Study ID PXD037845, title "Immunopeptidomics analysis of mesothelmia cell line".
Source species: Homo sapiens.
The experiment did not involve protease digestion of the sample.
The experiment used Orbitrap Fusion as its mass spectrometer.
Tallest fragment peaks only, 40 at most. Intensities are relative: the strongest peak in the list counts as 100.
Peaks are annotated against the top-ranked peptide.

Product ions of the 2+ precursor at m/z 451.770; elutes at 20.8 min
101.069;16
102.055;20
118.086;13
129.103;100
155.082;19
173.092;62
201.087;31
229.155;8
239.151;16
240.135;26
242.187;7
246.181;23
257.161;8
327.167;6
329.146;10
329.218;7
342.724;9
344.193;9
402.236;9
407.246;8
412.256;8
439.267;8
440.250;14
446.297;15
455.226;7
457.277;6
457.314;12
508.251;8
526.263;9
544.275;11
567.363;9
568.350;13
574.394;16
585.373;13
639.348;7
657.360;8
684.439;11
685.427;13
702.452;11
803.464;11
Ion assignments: y1 at 118.086, y2 at 246.181, y4 at 446.297, y5 at 574.394, y6 at 702.452, b2 at 201.087, b3 at 329.146, b5 at 544.275, b6 at 657.360, y2-17 at 229.155, y6-18 at 684.439, y6-17 at 685.427, y6-18^2+ at 342.724, y7-18^2+ at 407.246, b5-18 at 526.263, b6-18 at 639.348, a2 at 173.092, internal LK at 242.187, internal QK at 257.161, internal KSL at 329.218, internal QKS at 344.193, internal QKSL at 457.277, internal KSLK at 457.314, immonium E at 102.055
Sequences that fit:
* AEQKSLKV, near certain
PTMs: none | Calculated monoisotopic mass: 901.5233 Da | Share of listed intensity explained: 54% | Bonds covered: 6 of 7 | Residues the ladder does not order: A1-E2